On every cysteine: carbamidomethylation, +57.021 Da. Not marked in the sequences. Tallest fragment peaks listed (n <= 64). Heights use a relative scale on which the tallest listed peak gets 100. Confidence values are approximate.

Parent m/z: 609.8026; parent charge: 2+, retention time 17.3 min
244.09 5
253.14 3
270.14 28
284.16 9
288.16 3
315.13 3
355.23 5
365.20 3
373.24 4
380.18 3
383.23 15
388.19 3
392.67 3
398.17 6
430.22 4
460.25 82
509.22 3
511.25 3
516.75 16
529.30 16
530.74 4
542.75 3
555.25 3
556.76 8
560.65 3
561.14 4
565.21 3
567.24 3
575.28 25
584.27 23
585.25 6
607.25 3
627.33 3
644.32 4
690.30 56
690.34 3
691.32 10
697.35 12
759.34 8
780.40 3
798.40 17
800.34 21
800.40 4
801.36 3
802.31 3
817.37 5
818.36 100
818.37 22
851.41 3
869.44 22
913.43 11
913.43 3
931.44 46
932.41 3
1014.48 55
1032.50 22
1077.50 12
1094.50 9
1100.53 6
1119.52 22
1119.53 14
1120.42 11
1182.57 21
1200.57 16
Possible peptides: {"VSTLQDN(+0.98)PSTR": "99%"}
Precursor mass error: +1.5 ppm
Matched intensity: 59%
Backbone bonds with an ion: 7 of 10
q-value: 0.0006
Organism: Caulobacter vibrioides
Order not shown by the fragments: P8-R11
Peak annotations:
* 244.09 = internal QD
* 270.14 = b3-H2O+
* 288.16 = b3+
* 383.23 = b4-H2O+
* 430.22 = internal STLQ
* 460.25 = y4+
* 516.75 = y9++
* 529.30 = b5+
* 575.28 = y5+
* 644.32 = b6+
* 690.30 = y6+
* 759.34 = b7+
* 818.36 = y7+
* 913.43 = y8-H2O+
* 931.44 = y8+
* 1014.48 = y9-H2O+
* 1032.50 = y9+
* 1119.53 = y10+

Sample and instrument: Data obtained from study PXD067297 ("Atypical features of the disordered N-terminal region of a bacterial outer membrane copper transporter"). Organism of origin: Caulobacter vibrioides NA1000. Proteins were subjected to digestion with trypsin. MS/MS acquired on timsTOF Pro.